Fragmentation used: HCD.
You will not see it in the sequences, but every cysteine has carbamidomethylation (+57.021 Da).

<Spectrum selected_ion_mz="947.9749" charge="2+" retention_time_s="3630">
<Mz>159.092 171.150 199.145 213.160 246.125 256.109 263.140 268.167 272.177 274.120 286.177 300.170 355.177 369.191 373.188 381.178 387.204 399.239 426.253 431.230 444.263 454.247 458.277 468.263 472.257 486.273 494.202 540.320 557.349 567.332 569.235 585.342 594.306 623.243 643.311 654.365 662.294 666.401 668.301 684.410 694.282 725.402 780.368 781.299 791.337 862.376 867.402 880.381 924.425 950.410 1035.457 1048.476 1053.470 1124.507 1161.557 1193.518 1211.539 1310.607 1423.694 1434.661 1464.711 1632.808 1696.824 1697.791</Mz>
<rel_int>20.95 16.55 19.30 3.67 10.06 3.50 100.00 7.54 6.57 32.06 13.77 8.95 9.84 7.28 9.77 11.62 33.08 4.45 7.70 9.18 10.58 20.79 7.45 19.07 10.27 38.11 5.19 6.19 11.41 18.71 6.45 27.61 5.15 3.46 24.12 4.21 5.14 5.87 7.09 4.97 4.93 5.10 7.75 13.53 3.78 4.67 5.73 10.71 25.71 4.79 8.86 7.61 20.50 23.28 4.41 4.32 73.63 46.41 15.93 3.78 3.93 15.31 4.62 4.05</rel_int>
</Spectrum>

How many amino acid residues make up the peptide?
Peptide length = 18 residues.

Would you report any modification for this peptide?
No modifications to list.

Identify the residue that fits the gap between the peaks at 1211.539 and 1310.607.
A residue mass of 99.068, that of valine (V), matches the observed gap of 99.068.

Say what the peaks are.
{"y2": 263.140, "y4": 431.230, "y6": 643.311, "y7": 780.368, "y8": 867.402, "y9": 924.425, "y10": 1053.470, "y11": 1124.507, "y12": 1211.539, "y13": 1310.607, "y14": 1423.694, "b2": 199.145, "b3": 286.177, "b4": 472.257, "b5": 585.342, "b6": 684.410, "b14": 1464.711, "b16": 1632.808, "y10-H2O": 1035.457, "y12-H2O": 1193.518, "b3-H2O": 268.167, "b4-H2O": 454.247, "b5-H2O": 567.332, "b6-H2O": 666.401, "a2": 171.150, "a4": 444.263, "a5": 557.349, "internal-LV": 213.160, "internal-SW-CO": 246.125, "internal-SW-H2O": 256.109, "internal-WL-CO": 272.177, "internal-SW": 274.120, "internal-WL": 300.170, "internal-VSW-H2O": 355.177, "internal-SWL-H2O": 369.191, "internal-VSW": 373.188, "internal-PDPA": 381.178, "internal-SWL": 387.204, "internal-WLV": 399.239, "internal-VSWL": 486.273, "imm(W)": 159.092}

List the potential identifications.
VVSWLVSAEGSHPDPAPF, very high, 99%

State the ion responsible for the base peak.
That's y2 at m/z 263.140, in other words the last 2 residues (PF), charge 1+.

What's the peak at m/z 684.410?
m/z 684.410, ion b6, the first 6 residues (VVSWLV), charge 1+.

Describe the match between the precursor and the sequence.
A theoretical m/z of 947.9703 puts the error at +4.8 ppm.